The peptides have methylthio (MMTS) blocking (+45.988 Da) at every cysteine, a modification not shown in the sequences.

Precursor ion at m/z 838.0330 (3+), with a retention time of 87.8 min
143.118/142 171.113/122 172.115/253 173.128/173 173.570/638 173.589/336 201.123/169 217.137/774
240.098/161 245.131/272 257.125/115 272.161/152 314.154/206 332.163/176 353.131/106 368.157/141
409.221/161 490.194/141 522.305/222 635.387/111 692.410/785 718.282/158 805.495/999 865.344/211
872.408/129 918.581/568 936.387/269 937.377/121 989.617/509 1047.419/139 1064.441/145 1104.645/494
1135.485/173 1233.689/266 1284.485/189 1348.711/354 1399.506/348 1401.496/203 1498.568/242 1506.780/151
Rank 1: MLSLAEQQLVDCAQAFNNHGCK (0.99)
Molecular formula: C103H166N30O33S5; Calculated monoisotopic mass: 2511.0837 Da; Precursor error: -2.6 ppm; Share of listed intensity explained: 34%; Backbone bonds with an ion: 12 of 21; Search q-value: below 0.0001; From protein: Pro-cathepsin H (Ctsh, P49935); Protein positions: 159-180; Precursor neutral mass: 2511.077 Da; Stretches of unproven order: M1-L2, L4-L9, G20-K22
Explained peaks: y3 (353.131) | y4 (490.194) | y6 (718.282) | y7 (865.344) | y8 (936.387) | y9 (1064.441) | y10 (1135.485) | y11 (1284.485) | y12 (1399.506) | y13 (1498.568) | b2 (245.131) | b3 (332.163) | y9-17 (1047.419) | b3-18 (314.154) | a2 (217.137) | internal SLA (272.161)
Probably co-isolated: GLGTDEDAIIGILAYR (2+), giving b2 (171.113) | y3 (409.221) | y4 (522.305) | y5 (635.387) | y6 (692.410) | y7 (805.495) | y8 (918.581) | y9 (989.617) | y10 (1104.645) | y11 (1233.689) | y12 (1348.711) | y14 (1506.780)

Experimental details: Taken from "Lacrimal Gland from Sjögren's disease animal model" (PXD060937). Species: Mus musculus. The study compares the lacrimal gland proteome of a mouse model of Sjögren's disease and aqueous-deficient dry eye with wild-type control mice. Lacrimal glands from 38-week-old male NOD-derived NOR/LtJ mice and age- and sex-matched BALB/c controls were analysed by label-free quantitative proteomics. Conditions of this sample: material: lacrimal gland; strain: NOR/LtJ (NOD-derived); health: Sjögren's disease model (dry eye); time: 38 weeks of age; extract: urea lysate, S-Trap tryptic digest. Digestion enzyme: trypsin. Acquisition details: instrument Orbitrap Fusion ETD, fragmentation HCD.